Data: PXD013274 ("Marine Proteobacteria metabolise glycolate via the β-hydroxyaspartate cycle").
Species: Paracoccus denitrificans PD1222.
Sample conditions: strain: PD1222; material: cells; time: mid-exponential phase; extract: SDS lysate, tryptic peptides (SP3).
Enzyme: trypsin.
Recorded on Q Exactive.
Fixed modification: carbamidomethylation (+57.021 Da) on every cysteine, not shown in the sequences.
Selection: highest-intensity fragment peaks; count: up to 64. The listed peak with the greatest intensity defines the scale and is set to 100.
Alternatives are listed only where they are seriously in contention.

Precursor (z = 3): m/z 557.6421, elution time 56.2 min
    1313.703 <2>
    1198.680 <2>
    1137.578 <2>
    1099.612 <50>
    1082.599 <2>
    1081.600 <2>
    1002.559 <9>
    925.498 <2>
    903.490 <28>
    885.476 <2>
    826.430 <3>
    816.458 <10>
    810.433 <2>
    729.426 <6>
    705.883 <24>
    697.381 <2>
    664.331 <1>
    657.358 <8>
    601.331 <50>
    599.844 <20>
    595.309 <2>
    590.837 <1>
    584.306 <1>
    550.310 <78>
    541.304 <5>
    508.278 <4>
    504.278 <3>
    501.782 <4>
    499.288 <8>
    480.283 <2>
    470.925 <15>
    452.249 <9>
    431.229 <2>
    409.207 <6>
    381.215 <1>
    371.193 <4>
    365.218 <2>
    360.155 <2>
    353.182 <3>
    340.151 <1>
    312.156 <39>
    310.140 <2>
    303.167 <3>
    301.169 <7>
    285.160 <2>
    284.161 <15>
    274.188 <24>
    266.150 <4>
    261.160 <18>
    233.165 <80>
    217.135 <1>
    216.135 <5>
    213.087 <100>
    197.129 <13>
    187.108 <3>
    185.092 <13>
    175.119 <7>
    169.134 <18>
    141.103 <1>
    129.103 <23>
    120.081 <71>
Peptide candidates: {"IFPDVPVSSKPTEVR": 0.99}
Modified residues: none
Molecular formula: C76H123N19O23
Monoisotopic mass: 1669.9039 Da
Precursor error: +0.3 ppm
Cleavages seen: 12 of 14
Species: Paracoccus denitrificans
Precursor neutral mass: 1669.904 Da
Residues the ladder does not order: I1-F2, T12-E13
Assignments:
213.087 → int PD
233.165 → a2
550.310 → y10^2
120.081 → immonium F
1099.612 → y10
601.331 → y5
312.156 → int PDV
903.490 → y8
274.188 → y2
705.883 → y13^2
599.844 → y11^2
169.134 → int VP-CO
261.160 → b2
284.161 → int PVS
470.925 → y13^3
185.092 → int PD-CO
197.129 → int VP
816.458 → y7
452.249 → y8^2
1002.559 → y9
499.288 → int PVSSK
657.358 → y12^2
301.169 → y5^2
175.119 → y1
409.207 → int PDVP
729.426 → y6
216.135 → int SK
541.304 → y10-H2O^2
501.782 → y9^2
371.193 → int PVSS
266.150 → int PVS-H2O
508.278 → int PDVPV
187.108 → int VS
303.167 → int SSK
504.278 → y4
595.309 → int PDVPVS
360.155 → int FPD
1313.703 → y12
1198.680 → y11
365.218 → y6^2
1082.599 → y10-H2O iso1
885.476 → y8-H2O
1081.600 → y10-H2O
584.306 → y5-NH3
590.837 → y11-H2O^2